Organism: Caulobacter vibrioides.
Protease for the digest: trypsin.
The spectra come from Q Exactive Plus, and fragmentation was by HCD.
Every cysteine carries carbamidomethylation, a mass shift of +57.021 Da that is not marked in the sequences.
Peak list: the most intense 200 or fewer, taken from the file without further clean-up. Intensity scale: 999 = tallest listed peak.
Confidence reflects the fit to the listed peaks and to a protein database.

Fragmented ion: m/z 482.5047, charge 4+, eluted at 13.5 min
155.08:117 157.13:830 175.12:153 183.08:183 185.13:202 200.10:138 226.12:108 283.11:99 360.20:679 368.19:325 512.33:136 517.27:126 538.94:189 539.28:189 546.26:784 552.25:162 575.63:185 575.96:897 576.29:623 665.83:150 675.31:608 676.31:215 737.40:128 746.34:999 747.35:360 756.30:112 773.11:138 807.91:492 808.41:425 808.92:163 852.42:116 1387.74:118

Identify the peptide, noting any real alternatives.
LAQGGGLKVNDKAEADANR
How sure: 99%

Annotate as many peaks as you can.
ion	m/z
a2	157.13
y1	175.12
b2	185.13
AQ internal	200.10
y3	360.20
y16 3+	538.94
y16 3+ iso1	539.28
y5	546.26
y10 2+	552.25
y12 2+	665.83
y6	675.31
y6 iso1	676.31
y7	746.34
y7 iso1	747.35
y16 2+	807.91
y16 2+ iso1	808.41
y16 2+ iso2	808.92

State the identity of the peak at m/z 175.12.
The signal at m/z 175.12 corresponds to y1, namely the last residue (R), charge 1+.